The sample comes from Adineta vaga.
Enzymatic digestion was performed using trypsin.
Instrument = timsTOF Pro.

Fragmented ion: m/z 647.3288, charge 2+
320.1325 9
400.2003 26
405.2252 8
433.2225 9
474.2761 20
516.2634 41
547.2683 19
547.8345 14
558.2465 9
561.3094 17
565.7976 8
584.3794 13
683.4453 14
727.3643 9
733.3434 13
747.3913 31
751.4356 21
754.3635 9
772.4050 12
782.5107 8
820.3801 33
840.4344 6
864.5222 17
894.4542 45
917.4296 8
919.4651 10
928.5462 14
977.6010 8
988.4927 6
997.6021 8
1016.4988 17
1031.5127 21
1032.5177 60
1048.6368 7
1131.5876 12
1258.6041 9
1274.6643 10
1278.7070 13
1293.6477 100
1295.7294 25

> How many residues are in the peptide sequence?
A total of 10 residues.

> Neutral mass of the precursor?
Using (m/z − 1.00728) × 2, the mass is 1292.643 Da.

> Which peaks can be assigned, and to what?
474.2761 [y4], 561.3094 [y5], 747.3913 [y6], 894.4542 [y7], 1031.5127 [y8], 516.2634 [y8 2+], 565.7976 [y9 2+], 400.2003 [b3], 547.2683 [b4], 733.3434 [b5], 820.3801 [b6], 917.4296 [b7], 1016.4988 [b8], 1293.6477 [precursor], 558.2465 [internal-HFWS]

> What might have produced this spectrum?
#1 YVHFWSPVMK 99%

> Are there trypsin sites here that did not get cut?
Zero missed sites.

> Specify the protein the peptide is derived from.
Large ribosomal subunit protein mL38 (EDS130_LOCUS26841, A0A814YHN6, Adineta ricciae), residues 37 to 46; number of other genes with the same peptide: 3.

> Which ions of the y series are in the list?
y4, y5, y6, y7, y8 and y9.